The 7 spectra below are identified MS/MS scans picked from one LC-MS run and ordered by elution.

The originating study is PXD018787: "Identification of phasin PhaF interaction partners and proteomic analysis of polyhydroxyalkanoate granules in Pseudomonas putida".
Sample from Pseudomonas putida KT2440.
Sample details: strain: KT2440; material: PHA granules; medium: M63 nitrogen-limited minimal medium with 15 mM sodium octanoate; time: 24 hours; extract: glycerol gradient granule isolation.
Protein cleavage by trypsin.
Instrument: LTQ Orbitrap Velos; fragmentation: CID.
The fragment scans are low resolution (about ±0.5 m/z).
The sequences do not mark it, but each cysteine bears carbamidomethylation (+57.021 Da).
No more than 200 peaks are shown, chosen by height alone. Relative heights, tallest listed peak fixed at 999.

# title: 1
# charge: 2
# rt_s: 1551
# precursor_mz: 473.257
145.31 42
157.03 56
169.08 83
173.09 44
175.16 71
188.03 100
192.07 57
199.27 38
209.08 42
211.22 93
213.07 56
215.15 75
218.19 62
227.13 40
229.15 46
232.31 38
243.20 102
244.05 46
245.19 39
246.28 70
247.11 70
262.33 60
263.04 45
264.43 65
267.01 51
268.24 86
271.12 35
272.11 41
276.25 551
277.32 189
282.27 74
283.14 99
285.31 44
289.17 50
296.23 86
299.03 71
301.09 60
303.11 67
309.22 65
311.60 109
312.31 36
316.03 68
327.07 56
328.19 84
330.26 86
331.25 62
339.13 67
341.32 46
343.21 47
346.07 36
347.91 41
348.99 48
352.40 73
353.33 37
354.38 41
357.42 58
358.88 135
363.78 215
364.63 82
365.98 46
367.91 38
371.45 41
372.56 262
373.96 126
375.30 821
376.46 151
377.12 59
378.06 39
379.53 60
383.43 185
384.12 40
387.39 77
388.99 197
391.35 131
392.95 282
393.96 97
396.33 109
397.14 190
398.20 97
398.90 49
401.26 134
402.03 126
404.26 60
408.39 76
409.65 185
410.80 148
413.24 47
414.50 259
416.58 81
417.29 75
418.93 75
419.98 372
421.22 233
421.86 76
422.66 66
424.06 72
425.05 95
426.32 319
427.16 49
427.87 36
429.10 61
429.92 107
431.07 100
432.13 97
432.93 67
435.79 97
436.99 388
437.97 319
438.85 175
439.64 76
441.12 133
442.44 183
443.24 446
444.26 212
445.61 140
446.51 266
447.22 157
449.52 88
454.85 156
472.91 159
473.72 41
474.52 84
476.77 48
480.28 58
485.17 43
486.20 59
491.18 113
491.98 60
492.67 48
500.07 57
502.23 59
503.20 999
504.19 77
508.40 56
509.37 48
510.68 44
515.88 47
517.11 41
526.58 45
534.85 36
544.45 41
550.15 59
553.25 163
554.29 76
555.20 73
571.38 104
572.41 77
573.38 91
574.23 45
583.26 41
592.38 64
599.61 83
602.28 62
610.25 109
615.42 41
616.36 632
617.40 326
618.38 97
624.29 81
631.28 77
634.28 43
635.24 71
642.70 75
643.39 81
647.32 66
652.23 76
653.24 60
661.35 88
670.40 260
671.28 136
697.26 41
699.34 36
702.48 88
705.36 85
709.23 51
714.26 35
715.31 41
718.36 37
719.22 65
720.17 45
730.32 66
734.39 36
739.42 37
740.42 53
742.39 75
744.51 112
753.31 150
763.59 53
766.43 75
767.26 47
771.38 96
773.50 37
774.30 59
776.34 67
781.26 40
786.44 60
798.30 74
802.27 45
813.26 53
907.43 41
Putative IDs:
1) SGGQLQVTR: 99%
Elemental formula: C38H68N14O14
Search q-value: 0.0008
Peak labels:
y1 175.16
y2 276.25
b4 330.26
y3 375.30
y3 M+1 376.46
y7++ 401.26
y8++ 429.92
b5 443.24
y4 503.20
y4 M+1 504.19
b6 571.38
y5 616.36
y5 M+1 617.40
b7 670.40
b7 M+1 671.28
y6 744.51
b8 771.38

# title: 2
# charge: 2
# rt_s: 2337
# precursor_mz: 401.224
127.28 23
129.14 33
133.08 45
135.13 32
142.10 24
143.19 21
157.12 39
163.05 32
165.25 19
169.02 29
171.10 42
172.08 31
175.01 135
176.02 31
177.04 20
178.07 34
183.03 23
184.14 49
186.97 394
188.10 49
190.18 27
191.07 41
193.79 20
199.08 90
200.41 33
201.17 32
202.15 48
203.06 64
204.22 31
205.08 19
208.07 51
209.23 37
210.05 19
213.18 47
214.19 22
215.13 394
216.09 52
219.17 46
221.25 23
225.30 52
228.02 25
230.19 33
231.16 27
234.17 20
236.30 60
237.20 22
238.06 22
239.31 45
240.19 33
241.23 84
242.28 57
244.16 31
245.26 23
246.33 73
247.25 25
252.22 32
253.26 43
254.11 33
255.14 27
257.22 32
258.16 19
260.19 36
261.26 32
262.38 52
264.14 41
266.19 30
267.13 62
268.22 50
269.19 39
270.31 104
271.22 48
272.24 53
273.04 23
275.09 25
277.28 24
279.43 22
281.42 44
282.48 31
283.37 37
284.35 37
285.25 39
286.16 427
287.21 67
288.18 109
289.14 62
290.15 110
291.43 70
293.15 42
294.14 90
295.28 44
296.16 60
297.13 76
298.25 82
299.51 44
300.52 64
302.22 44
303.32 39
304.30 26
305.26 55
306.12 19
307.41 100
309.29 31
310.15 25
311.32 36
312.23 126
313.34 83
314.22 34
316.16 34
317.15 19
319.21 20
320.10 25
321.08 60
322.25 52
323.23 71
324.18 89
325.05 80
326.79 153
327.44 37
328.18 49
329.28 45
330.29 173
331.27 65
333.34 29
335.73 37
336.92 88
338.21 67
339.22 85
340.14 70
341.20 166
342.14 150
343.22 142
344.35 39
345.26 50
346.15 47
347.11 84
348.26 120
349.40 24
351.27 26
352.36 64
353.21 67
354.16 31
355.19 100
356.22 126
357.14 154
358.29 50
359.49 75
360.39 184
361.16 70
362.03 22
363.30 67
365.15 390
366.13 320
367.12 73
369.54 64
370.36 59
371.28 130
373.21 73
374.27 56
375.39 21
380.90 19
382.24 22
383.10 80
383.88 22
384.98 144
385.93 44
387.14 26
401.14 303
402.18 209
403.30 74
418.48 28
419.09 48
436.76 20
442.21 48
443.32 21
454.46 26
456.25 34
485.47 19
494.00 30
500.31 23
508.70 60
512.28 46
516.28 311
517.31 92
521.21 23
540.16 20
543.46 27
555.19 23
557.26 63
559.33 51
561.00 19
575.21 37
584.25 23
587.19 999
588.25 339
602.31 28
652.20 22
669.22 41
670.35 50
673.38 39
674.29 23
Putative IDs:
1) DVALIDR: 98%
Elemental formula: C34H60N10O12
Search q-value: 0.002
Peak labels:
y1 175.01
a2 186.97
b2 215.13
b3 286.16
y2 290.15
y5++ 294.14
b5 512.28
y4 516.28
y4 M+1 517.31
y5 587.19
y5 M+1 588.25

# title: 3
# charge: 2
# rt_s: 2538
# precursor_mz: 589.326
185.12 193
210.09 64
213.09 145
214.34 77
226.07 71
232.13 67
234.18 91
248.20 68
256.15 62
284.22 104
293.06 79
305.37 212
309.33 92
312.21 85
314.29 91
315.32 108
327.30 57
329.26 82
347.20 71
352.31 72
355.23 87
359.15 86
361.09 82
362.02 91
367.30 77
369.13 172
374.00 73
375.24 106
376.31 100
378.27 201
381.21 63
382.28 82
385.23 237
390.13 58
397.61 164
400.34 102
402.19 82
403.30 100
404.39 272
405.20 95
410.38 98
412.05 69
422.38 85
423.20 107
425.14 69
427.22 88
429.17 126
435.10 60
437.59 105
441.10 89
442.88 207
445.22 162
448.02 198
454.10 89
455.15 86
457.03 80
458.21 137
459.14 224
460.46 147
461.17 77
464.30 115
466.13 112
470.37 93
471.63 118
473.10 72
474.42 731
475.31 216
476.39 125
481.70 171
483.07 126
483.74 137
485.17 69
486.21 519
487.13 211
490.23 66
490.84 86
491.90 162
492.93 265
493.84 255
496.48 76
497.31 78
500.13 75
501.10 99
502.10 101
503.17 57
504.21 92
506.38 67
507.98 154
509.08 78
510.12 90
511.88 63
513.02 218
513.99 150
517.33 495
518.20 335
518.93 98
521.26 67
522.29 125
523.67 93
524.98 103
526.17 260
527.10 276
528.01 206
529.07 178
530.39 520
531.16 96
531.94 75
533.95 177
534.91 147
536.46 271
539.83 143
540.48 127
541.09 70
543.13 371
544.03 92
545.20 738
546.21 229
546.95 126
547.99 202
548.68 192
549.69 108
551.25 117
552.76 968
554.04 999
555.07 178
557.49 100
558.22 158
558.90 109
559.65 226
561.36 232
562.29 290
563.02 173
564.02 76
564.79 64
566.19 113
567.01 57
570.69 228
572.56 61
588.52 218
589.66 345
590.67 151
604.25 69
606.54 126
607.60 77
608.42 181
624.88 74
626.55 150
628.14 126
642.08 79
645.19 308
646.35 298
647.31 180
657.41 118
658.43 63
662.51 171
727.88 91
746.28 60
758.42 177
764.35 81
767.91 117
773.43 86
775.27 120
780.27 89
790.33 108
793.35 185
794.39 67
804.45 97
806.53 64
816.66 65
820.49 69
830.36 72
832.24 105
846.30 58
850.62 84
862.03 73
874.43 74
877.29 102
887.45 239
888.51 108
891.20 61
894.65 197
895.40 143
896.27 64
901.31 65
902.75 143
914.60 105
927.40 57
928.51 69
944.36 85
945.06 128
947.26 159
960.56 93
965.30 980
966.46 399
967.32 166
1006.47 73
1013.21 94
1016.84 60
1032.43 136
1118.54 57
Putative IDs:
1) VLATM(+15.99)GELLSK: 90%
Elemental formula: C51H92N12O17S
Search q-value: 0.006
Peak labels:
a2 185.12
b2 213.09
y2 234.18
a3 256.15
b3 284.22
y3 347.20
b4-H2O 367.30
b4 385.23
y7 793.35
y7 M+1 794.39
b9 944.36
y9 965.30
y9 M+1 966.46

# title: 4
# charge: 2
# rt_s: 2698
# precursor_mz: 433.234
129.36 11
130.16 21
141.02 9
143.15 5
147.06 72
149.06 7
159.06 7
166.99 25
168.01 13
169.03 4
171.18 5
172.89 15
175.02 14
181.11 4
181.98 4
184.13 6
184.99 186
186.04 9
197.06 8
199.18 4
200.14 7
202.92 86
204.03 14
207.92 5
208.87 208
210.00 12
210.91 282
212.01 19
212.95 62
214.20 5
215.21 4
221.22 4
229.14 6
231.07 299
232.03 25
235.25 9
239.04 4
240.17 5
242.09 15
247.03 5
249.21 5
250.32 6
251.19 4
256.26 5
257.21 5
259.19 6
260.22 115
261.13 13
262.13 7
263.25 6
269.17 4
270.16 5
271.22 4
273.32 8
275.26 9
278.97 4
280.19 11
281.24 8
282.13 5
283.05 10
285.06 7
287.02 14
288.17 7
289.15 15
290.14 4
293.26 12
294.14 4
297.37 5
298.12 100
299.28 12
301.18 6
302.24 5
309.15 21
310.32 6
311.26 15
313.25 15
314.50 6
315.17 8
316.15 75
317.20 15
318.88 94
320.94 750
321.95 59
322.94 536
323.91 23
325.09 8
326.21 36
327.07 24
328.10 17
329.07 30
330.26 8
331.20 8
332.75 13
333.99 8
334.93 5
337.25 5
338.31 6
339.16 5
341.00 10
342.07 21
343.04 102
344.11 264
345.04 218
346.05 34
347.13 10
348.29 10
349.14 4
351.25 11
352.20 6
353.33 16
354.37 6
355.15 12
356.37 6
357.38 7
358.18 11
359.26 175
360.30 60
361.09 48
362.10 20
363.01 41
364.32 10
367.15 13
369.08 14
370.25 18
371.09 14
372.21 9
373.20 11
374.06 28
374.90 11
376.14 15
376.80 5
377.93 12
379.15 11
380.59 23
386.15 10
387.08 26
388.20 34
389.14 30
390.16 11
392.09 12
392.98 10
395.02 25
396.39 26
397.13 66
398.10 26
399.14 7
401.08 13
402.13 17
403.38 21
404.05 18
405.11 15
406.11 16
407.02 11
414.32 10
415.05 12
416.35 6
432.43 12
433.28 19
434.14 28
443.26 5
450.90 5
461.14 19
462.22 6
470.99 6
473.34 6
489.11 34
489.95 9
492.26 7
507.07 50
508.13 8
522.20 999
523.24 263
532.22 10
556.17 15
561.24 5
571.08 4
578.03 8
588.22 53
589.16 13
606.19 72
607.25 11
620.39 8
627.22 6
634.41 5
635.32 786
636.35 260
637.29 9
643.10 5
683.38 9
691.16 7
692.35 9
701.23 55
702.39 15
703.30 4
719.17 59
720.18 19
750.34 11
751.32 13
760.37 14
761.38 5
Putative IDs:
1) DDIYVLK: 99%
Elemental formula: C40H64N8O13
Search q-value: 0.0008
Peak labels:
y1 147.06
a2 202.92
b2-H2O 212.95
b2 231.07
y2 260.22
a3 316.15
b3-H2O 326.21
b3 344.11
y3 359.26
y3 M+1 360.30
b4-H2O 489.11
b4-H2O M+1 489.95
y4 522.20
y4 M+1 523.24
b5-H2O 588.22
b5-H2O M+1 589.16
b5 606.19
b5 M+1 607.25
y5 635.32
y5 M+1 636.35
b6-H2O 701.23
b6-H2O M+1 702.39

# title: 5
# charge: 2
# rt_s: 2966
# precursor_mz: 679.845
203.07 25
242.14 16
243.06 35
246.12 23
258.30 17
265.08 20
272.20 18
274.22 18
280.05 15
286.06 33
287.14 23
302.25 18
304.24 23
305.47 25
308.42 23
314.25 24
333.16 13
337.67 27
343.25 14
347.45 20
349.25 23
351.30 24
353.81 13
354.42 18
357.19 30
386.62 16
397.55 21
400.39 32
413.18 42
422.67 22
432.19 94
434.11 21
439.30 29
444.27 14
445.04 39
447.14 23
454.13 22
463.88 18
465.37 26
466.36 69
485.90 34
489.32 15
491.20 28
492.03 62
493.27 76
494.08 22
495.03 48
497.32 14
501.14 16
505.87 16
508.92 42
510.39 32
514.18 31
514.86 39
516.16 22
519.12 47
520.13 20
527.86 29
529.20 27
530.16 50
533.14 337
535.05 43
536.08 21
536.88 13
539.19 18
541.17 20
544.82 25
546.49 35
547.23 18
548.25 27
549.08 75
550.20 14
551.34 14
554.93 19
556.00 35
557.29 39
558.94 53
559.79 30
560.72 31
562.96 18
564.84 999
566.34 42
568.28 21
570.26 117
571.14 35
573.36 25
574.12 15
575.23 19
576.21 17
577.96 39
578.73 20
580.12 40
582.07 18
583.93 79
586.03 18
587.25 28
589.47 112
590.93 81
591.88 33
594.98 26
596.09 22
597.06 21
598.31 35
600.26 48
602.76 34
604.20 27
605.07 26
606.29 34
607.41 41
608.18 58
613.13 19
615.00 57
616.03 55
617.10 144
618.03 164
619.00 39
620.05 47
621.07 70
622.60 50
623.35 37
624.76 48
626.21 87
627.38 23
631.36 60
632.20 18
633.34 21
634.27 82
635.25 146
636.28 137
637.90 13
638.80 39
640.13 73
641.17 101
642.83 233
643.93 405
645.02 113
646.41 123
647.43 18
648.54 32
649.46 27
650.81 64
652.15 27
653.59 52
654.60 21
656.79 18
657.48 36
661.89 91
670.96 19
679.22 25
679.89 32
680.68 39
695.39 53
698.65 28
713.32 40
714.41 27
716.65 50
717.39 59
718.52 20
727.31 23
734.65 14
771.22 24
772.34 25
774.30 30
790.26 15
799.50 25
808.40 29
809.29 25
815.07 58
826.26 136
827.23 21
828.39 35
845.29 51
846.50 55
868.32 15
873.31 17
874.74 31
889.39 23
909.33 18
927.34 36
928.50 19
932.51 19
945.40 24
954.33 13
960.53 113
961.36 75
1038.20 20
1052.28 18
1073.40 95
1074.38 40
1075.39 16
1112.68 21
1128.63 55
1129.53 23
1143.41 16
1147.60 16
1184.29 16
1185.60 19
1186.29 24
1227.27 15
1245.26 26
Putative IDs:
1) DAVLDQAITGAER: 99%
Elemental formula: C56H95N17O22
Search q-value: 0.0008
Peak labels:
y2 304.24
y4 432.19
b5 514.18
y5 533.14
y6 646.41
y6 M+1 647.43
b7 713.32
y7 717.39
y7 M+1 718.52
b8-H2O 808.40
b8 826.26
b8 M+1 827.23
b9 927.34
b9 M+1 928.50
y9 960.53
y9 M+1 961.36
y10 1073.40
y10 M+1 1074.38

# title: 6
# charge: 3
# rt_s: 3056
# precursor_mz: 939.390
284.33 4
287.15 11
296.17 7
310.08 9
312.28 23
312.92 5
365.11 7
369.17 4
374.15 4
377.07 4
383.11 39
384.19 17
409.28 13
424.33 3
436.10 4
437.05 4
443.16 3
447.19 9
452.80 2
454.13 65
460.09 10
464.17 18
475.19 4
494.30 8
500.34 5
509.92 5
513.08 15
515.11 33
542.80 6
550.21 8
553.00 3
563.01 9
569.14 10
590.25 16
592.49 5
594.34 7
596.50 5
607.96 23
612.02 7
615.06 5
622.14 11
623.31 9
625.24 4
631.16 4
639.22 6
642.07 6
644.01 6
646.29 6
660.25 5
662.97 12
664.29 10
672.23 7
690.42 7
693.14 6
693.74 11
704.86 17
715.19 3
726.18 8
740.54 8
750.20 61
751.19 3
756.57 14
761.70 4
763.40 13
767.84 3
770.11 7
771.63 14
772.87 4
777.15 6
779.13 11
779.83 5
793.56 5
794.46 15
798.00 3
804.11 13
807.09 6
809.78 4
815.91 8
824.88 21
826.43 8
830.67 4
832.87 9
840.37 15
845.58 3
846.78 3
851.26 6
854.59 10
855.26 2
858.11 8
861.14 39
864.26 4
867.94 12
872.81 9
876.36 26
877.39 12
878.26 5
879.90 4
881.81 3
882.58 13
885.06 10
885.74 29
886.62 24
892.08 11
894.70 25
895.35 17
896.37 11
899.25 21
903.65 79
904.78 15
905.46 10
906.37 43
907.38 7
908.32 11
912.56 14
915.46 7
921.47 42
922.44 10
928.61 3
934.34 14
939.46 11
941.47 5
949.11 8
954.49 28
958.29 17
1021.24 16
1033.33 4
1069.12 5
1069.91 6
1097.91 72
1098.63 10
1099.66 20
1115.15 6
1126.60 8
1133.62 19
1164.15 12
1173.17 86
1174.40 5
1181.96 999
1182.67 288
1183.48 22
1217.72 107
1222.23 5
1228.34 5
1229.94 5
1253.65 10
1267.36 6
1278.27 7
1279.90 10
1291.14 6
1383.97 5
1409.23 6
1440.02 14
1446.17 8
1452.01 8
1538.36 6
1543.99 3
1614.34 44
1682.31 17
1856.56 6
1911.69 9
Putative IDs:
1) (-17.03)-QAEAAPAPVAEVCSDSDNDGVCDNVDK: 90%
Elemental formula: C112H174N32O49S2
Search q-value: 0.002
Peak labels:
b4 383.11
b5 454.13
y6 750.20
y6 M+1 751.19
y8 906.37
y8 M+1 907.38
y20++ 1097.91
y22-H2O++ 1173.17
y22++ 1181.96
y23++ 1217.72

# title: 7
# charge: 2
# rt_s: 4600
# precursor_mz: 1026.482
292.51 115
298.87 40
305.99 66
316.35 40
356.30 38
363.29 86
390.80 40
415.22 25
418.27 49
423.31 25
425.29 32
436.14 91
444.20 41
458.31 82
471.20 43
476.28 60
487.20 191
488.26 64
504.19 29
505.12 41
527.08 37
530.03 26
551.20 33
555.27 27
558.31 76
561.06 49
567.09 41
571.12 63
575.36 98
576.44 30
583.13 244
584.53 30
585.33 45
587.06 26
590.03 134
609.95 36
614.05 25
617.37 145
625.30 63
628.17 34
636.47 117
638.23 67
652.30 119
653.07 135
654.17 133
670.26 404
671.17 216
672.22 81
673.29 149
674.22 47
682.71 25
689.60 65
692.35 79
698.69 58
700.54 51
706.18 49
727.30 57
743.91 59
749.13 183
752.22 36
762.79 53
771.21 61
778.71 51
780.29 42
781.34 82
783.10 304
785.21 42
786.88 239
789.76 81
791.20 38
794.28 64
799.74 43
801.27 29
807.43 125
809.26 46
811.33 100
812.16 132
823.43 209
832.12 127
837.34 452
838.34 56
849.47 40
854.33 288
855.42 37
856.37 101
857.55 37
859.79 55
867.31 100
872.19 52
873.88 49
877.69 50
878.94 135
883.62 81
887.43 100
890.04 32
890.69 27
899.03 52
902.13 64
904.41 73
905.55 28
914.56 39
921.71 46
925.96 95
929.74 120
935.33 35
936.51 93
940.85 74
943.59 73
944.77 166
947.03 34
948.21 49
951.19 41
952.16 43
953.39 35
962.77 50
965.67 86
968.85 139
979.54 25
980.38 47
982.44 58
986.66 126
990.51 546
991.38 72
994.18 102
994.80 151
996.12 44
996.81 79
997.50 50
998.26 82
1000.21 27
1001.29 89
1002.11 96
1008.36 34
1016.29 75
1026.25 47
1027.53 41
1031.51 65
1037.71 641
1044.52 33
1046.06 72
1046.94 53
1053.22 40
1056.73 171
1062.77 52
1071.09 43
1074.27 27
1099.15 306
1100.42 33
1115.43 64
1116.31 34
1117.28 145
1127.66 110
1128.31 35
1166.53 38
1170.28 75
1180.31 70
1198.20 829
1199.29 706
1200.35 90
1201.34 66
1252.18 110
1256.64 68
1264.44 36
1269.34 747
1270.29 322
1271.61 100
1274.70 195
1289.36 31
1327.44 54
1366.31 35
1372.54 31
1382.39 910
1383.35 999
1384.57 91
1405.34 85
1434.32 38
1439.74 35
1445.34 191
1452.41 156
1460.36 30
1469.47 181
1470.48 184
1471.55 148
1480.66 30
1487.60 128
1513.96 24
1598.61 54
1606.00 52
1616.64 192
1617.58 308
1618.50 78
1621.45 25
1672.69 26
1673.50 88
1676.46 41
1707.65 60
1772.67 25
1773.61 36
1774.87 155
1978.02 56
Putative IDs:
1) YSTVDDRDFVALSFGVNF: 99%
Elemental formula: C94H134N22O30
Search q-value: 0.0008
Peak labels:
y4 436.14
y5 583.13
a6 or y6-NH3 653.07
y6 670.26
y6 M+1 671.17
y7 783.10
a7 809.26
b7 or b15++ 837.34
y8 854.33
y8 M+1 855.42
y17++ 944.77
b8 952.16
b9 1099.15
y10 1100.42
b10-H2O 1180.31
b10 1198.20
b10 M+1 1199.29
b11 1269.34
b11 M+1 1270.29
b12 1382.39
b13-NH3 1452.41
b13 1469.47
b13 M+1 1470.48
b14-H2O 1598.61
b14 1616.64
b15 1673.50
b16 1772.67